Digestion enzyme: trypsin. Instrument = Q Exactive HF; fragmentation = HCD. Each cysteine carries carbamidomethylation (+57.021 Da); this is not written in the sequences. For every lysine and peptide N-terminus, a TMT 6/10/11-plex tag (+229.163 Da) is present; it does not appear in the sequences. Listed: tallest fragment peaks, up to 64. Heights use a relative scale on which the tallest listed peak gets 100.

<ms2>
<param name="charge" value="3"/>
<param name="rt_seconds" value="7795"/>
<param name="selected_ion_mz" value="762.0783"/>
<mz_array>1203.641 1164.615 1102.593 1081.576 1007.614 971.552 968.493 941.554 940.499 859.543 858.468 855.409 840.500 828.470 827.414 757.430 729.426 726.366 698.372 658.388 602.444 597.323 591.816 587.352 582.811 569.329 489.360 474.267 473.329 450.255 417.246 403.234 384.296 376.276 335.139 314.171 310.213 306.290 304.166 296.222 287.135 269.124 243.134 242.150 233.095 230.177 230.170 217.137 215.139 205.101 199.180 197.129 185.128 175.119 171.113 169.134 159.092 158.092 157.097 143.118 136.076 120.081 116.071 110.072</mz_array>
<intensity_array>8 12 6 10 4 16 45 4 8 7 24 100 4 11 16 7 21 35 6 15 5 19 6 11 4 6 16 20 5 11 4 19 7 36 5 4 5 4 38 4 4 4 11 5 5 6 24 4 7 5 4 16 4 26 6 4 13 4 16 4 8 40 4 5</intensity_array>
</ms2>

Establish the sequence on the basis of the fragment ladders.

The precursor's neutral mass is 2283.213 Da, given m/z 762.0783 and charge 3+.

The y series goes from the C-terminus, and its starting value is water plus a proton (19.018):
y1 175.119: +156.101 = R
y3 417.246: +242.127 = a gap that could be E + L/I
y4 474.267: +57.021 = G
y5 587.352: +113.085 = L/I
y6 658.388: +71.036 = A
y7 729.426: +71.038 = A
y8 858.468: +129.042 = E
y9 971.552: +113.084 = L/I
y10 1102.593: +131.041 = M
y11 1203.641: +101.048 = T
Remainder from the last y ion to MH+: 1080.58 = an unresolved gap

From the N-terminus, the b series, with one proton (1.007) as its origin:
b2 450.255: +449.248 = a gap that could be G + Y, after taking off the terminal +229.16
b3 597.323: +147.068 = F
b4 726.366: +129.043 = E
b5 855.409: +129.043 = E
b6 968.493: +113.084 = L/I
b7 1081.576: +113.083 = L/I

These steps get as far as {449.248}FEELLTMLEAALG{242.127}R, leaving the gaps open. Each L may be isoleucine.

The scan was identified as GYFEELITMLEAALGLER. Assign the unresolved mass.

[+229.1629]-GY accounts for the 449.248 gap (calc. 449.248).
LE accounts for the 242.127 gap (calc. 242.127).
The peptide's calculated mass is 2283.202 Da.

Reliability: secure
Assignments:
120.08,immonium F
136.08,immonium Y
143.12,internal LG-CO
158.09,y1-NH3
171.11,internal LG
175.12,y1
185.13,internal AL
197.13,internal IT-H2O
205.10,internal TM-CO
215.14,internal IT
230.17,tag ion
233.10,internal TM
242.15,internal ALG
243.13,internal EL
287.14,y2-NH3
314.17,internal LEA
417.25,y3
450.26,b2
474.27,y4
569.33,a3
587.35,y5
597.32,b3
658.39,y6
698.37,a4
726.37,b4
729.43,y7
827.41,a5
855.41,b5
858.47,y8
940.50,a6
968.49,b6
971.55,y9
1081.58,b7
1102.59,y10
1164.62,b8-H2O
1203.64,y11